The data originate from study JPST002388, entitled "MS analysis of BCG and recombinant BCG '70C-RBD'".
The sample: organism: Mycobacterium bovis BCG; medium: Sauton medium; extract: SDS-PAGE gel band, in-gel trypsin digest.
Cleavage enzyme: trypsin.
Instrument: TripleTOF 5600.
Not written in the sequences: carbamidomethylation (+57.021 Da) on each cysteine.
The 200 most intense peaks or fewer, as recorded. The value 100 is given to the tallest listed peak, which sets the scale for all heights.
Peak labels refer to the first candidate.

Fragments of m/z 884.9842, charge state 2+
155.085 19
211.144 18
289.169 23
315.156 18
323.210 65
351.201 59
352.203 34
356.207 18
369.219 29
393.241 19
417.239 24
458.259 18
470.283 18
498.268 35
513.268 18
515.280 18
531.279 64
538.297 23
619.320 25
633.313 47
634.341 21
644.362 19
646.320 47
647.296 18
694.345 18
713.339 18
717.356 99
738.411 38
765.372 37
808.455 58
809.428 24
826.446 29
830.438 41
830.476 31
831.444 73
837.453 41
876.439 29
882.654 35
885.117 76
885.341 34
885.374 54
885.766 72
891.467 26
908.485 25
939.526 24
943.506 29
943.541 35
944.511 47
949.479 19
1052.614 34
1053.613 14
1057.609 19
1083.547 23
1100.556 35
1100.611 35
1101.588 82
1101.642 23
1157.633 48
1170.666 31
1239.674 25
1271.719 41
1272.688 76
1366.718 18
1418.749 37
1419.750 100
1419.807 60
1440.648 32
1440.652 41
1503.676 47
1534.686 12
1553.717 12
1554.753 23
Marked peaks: 289.17: y2 +NR | 531.28: y4 +EI | 646.32: y5 +D | 717.36: y6 +A | 830.44: y7 +L | 943.51: y8 +L | 1170.67: y10 +NL | 1271.72: y11 +T | 1418.75: y12 +F | 155.09: b2 +PG | 351.20: b4 +PV | 498.27: b5 +F | 713.34: b7 +TN | 826.45: b8 +L | 939.53: b9 +L | 1052.61: b10 +L | 513.27: y4-H2O | 808.46: b8-H2O | 809.43: b8-NH3 | 323.21: a4 | 470.28: a5 | 876.44: parent-NH3^2 | 1053.61: b10 isotope
Possible identities: {"PGPVFTNLLLADEINR": "confident"}
Formula: C80H129N21O24
Calculated mass: 1767.9519 Da
Error: +1.1 ppm
Explained intensity: 33%
Measured neutral mass: 1767.954 Da